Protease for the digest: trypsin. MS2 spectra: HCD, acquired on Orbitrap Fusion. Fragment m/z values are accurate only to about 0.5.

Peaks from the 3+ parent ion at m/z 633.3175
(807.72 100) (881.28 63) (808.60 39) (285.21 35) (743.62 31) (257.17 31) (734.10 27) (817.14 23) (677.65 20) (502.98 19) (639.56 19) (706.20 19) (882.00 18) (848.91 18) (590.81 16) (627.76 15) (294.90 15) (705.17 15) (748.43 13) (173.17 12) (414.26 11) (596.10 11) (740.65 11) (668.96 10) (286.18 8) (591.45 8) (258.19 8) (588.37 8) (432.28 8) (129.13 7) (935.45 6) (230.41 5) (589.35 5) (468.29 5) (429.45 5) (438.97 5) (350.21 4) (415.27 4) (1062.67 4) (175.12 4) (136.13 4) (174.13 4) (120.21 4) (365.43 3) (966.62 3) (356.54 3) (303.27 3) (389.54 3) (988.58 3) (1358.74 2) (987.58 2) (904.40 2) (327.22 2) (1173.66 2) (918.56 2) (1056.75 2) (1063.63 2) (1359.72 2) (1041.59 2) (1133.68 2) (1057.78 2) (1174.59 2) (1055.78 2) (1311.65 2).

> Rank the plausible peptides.
HFFLYGEFPGDERRK
Match confidence: near certain, 99%

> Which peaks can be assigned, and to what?
303.27 = y2, 230.41 = y3 2+, 588.37 = y4, 294.90 = y4 2+, 429.45 = y7 2+, 502.98 = y8 2+, 1133.68 = y9, 596.10 = y10 2+, 677.65 = y11 2+, 734.10 = y12 2+, 807.72 = y13 2+, 881.28 = y14 2+, 432.28 = b3, 1041.59 = b8, 129.13 = y1-H2O, 987.58 = y8-NH3, 1173.66 = y10-NH3, 414.26 = b3-H2O, 257.17 = a2, 285.21 = b2 or y2-H2O, 627.76 = precursor-H2O 3+, 120.21 = Imm-F, 136.13 = Imm-Y, 415.27 = b3-H2O isotope, 1174.59 = y10-NH3 isotope